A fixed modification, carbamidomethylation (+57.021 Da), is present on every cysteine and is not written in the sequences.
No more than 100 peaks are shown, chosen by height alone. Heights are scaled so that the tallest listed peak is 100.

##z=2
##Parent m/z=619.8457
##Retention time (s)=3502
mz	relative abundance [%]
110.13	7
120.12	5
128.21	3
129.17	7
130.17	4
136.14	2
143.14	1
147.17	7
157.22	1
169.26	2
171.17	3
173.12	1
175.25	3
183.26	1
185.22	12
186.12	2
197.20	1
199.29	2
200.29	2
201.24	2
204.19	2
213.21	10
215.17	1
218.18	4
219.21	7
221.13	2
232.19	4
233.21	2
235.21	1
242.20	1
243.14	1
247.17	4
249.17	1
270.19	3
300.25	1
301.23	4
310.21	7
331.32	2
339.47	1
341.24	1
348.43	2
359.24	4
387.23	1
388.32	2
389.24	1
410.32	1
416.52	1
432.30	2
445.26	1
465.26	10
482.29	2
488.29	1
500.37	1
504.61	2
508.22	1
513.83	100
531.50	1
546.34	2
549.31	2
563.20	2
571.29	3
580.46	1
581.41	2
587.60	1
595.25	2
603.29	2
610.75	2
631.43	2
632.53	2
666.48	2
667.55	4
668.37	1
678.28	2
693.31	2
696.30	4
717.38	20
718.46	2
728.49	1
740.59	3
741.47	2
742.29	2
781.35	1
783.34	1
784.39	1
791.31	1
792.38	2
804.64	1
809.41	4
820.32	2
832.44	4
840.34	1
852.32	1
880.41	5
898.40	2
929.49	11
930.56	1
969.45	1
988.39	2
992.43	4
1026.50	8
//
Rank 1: LVPPDPGMTLAK [very strong, 99%]
Elemental formula: C56H95N13O16S | Calculated mass: 1237.6740 Da | Error: +2.3 ppm | Matched intensity: 54% | Bond coverage: 6 of 11 | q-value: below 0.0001 | Neutral mass: 1237.677 Da | Order not fixed by the main ion series: L1-V2, P6-L10
Assigned peaks:
129.17  y1-H2O
147.17  y1
185.22  a2
213.21  b2
218.18  y2
310.21  b3
359.24  y7++
465.26  y9++
513.83  y10++
546.34  y5-NH3
717.38  y7
718.46  y7 M+1
832.44  y8
929.49  y9
930.56  y9 M+1
1026.50  y10

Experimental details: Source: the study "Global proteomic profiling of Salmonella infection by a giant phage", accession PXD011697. This sample is of Salmonella phage SPN3US origin. Recorded for this sample: material: cells; medium: M9CA medium with glucose. Proteolysis was carried out with trypsin. MS used: Orbitrap Fusion Lumos. Fragments were measured at unit resolution, so match them within 0.5 m/z.